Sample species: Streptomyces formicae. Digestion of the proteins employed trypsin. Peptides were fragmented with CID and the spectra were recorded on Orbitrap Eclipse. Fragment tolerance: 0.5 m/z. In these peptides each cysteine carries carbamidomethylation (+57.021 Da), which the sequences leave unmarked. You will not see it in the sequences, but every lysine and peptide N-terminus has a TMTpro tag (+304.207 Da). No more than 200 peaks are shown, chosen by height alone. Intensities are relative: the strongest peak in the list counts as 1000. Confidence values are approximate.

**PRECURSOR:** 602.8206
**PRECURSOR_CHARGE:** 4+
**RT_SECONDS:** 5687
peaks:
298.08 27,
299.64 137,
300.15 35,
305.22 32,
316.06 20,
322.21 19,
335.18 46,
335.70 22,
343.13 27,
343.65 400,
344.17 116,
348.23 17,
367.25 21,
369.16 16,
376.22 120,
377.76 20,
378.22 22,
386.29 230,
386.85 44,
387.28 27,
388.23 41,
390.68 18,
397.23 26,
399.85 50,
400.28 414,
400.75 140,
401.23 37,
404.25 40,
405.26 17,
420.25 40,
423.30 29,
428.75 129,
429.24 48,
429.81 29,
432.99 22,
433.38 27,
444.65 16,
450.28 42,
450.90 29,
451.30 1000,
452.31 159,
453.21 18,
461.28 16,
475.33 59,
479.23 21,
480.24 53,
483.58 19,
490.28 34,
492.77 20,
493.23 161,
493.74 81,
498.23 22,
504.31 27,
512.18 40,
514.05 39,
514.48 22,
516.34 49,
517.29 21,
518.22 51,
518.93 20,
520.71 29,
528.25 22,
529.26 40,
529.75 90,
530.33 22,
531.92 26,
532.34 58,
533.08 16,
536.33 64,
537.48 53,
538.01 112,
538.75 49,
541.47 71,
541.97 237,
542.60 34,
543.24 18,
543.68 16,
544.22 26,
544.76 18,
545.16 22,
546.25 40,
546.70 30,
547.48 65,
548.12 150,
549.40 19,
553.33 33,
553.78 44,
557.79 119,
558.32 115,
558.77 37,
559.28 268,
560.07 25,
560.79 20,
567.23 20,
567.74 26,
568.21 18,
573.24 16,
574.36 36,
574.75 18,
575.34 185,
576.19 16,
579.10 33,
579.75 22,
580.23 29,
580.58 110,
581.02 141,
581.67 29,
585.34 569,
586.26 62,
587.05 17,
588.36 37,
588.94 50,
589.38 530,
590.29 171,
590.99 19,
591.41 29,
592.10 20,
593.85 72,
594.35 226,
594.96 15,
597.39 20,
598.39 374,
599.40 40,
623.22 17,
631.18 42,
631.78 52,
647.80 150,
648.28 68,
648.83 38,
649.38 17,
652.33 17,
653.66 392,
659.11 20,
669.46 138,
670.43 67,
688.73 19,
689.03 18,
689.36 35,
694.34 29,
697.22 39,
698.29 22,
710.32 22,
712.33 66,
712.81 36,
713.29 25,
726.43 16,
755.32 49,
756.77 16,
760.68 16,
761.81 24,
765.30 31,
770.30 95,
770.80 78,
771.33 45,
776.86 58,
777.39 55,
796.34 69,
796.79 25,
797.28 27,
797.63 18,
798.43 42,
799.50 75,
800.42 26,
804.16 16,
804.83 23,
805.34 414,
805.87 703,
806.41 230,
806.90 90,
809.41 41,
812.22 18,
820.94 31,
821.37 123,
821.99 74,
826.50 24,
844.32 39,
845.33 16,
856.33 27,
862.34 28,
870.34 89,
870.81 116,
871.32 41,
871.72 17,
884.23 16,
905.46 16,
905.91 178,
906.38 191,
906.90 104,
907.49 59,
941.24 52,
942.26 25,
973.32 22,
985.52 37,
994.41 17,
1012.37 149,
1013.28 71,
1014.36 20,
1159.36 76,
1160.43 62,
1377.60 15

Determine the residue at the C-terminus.
K = lysine.

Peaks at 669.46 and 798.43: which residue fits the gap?
Subtraction gives 128.97, which matches the residue mass of glutamate (E) (129.04).

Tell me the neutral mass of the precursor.
The calculation (m/z − 1.00728) × 4 returns 2407.253 Da.

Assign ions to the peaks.
- 299.64: y2^2+
- 343.65: b4^2+
- 376.22: a1
- 404.25: b1
- 451.30: y1
- 452.31: y1 iso1
- 475.33: b2
- 557.79: b8^2+
- 589.38: b3
- 590.29: b3 iso1
- 598.39: y2
- 599.40: y2 iso1
- 647.80: y8^2+
- 669.46: y3
- 670.43: y3 iso1
- 770.30: b11^2+
- 798.43: y4
- 799.50: b5
- 800.42: b5 iso1
- 805.34: y11^2+
- 870.81: b13^2+
- 906.38: b14^2+
- 985.52: b7

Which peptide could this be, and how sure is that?
1) VANPLGEEFDYAEAFK | very high

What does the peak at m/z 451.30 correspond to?
m/z 451.30 is identified as y1, representing the last residue (K), charge 1+.

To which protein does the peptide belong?
Catalase-peroxidase (katG, A0A291Q0V3), residues 55 to 70.

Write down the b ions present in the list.
b1, b2, b3, b4, b5, b7, b8, b11, b13 and b14.

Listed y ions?
y1, y2, y3, y4, y8 and y11.